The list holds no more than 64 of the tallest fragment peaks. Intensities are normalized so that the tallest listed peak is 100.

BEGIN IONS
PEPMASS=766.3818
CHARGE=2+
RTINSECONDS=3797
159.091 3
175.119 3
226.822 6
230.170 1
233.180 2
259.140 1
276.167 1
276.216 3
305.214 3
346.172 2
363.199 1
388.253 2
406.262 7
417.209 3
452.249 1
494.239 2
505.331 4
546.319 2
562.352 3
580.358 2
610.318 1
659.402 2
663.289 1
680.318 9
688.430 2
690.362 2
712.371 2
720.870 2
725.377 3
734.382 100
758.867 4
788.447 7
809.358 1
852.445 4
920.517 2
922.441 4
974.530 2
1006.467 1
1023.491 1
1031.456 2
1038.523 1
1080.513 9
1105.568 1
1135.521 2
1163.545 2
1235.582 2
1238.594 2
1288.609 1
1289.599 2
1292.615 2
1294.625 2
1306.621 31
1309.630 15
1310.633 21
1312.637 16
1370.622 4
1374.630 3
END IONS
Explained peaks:
175.119	y(1)
276.167	y(2)
363.199	y(3)
494.239	y(4)
680.318	y(5)
809.358	y(6)
922.441	y(7)
1023.491	y(8)
1080.513	y(9)
452.249	b(1)
610.318	b(3)
852.445	b(5)
1038.523	b(6)
259.140	y(2)-NH3
346.172	y(3)-NH3
663.289	y(5)-NH3
1006.467	y(8)-NH3
546.319	b(3)-CH4SO
659.402	b(4)-CH4SO
788.447	b(5)-CH4SO
974.530	b(6)-CH4SO
1105.568	b(7)-CH4SO
1238.594	b(8)-H2O
734.382	precursor-CH4SO++
159.091	imm(W)
305.214	cleaved tag
Proposed peptides: {"(+304.21)-M(+15.99)GTIEWMSTR": "confident, 99%"}
Mass error: -0.3 ppm; Bond coverage: 9 of 9; Precursor neutral mass: 1530.749 Da; Stretches of unproven order: none

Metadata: Protease used: trypsin. Instrument of acquisition: Orbitrap Fusion Lumos.